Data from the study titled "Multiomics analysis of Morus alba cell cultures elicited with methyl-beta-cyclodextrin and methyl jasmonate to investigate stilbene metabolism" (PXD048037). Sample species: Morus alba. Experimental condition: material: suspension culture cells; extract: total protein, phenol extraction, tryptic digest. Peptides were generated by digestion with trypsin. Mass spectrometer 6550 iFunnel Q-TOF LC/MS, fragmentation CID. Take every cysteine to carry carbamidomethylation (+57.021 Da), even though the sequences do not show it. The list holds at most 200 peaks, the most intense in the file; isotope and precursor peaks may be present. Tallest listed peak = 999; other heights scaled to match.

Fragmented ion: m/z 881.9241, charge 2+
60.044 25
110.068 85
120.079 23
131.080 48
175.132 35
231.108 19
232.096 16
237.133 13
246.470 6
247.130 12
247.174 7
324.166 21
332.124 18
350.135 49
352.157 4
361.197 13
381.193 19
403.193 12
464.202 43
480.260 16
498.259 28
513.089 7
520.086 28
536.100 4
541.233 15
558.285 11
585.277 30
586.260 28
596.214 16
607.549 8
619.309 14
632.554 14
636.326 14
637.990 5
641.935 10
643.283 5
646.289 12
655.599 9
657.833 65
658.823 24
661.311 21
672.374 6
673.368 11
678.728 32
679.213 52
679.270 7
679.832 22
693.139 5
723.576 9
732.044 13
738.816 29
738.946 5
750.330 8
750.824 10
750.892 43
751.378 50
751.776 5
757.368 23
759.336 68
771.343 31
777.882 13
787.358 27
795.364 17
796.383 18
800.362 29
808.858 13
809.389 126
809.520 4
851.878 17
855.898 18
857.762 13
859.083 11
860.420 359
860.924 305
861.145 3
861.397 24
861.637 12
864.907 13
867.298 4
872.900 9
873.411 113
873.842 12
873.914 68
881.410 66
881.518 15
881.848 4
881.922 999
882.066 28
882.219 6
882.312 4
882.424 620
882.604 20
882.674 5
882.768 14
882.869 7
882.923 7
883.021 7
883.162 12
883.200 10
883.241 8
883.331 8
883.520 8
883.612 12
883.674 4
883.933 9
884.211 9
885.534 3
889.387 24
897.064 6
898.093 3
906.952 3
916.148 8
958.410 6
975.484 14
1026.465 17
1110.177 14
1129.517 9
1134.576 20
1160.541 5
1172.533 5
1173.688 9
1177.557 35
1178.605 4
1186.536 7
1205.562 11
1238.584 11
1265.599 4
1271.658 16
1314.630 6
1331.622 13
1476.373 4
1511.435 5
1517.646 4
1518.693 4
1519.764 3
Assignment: FDSVHGQWK(+43.01)HHDVK [0.85]; alternatively another sequence or form [0.15]
PTMs: carbamylation on K9
Formula: C79H111N25O22
Calculated monoisotopic mass: 1761.8336 Da
Matched intensity: 37%
Backbone bonds with an ion: 8 of 13
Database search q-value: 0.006
Observed mass: 1761.834 Da
Order taken from the database: F1-S3, W8-H10, H11-D12
Explained peaks: 881.922 [prec^2], 873.411 [prec-17^2], 110.068 [imm. H], 759.336 [b12^2], 873.914 [prec-17^2 M+1], 657.833 [y10^2], 350.135 [b3], 771.343 [b7], 800.362 [b13-17^2], 586.260 [b5], 498.259 [y4], 60.044 [imm. S], 120.079 [imm. F], 324.166 [internal SVH], 332.124 [b3-18], 480.260 [y4-18], 975.484 [y7-17], 808.858 [b13^2], 750.824 [b12-17^2], 750.330 [b12-18^2], 1314.630 [y10], 643.283 [b6], 1160.541 [y9-17], 1265.599 [b10], 1517.646 [b12]